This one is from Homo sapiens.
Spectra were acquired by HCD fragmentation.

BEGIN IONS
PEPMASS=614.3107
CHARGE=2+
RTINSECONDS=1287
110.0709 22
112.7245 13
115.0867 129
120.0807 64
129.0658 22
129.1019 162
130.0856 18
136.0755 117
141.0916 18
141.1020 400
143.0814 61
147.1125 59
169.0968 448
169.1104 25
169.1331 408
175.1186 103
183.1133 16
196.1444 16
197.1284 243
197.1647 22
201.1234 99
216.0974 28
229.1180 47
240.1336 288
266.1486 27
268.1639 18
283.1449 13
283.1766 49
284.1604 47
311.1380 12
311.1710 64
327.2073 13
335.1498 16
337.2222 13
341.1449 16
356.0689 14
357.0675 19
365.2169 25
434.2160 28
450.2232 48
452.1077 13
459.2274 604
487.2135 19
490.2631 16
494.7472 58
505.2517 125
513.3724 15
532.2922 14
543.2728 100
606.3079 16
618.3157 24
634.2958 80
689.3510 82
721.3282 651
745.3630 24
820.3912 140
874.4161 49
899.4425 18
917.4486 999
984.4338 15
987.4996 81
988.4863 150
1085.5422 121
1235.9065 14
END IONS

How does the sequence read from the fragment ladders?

From precursor m/z 614.3107 and charge 2+, the neutral mass comes to 1226.607 Da.

y series | from C-terminus | start H2O + H+ (19.018):
y1 175.1186: +156.1008 = R
y2 335.1498: +160.0312 = C(+57.02)
y3 434.2160: +99.0662 = V
y4 505.2517: +71.0357 = A
y5 634.2958: +129.0441 = E
y6 721.3282: +87.0324 = S
y7 820.3912: +99.0630 = V
y8 917.4486: +97.0574 = P
y9 988.4863: +71.0377 = A
y10 1085.5422: +97.0559 = P
From the last y ion up to MH+: 142.07 = maybe A + A

b series, read from the N-terminus, beginning at a proton (1.007):
b2 143.0814: +142.0741 = maybe A + A
b3 240.1336: +97.0522 = P
b4 311.1710: +71.0374 = A

Combined: (142.0741 Da)PAPVSEAVC(cam)R. These steps give only the mass of each gap.

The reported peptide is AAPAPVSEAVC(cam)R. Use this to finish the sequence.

142.0741 = AA (calculated 142.074)
Total: 1226.608 Da calculated, 1226.607 Da from the precursor.

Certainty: firm
Peak assignments: 175.12 [y1], 335.15 [y2], 434.22 [y3], 505.25 [y4], 634.30 [y5], 721.33 [y6], 820.39 [y7], 917.45 [y8], 459.23 [y8++], 988.49 [y9], 494.75 [y9++], 1085.54 [y10], 543.27 [y10++], 143.08 [b2], 240.13 [b3], 311.17 [b4], 899.44 [y8-H2O], 450.22 [y8-H2O++], 115.09 [a2], 283.18 [a4], 141.10 [internal AP-CO], 169.10 [internal AP], 169.13 [internal PV-CO], 197.13 [internal PV], 266.15 [internal PAP], 268.16 [internal APV], 284.16 [internal PVS], 365.22 [internal PAPV]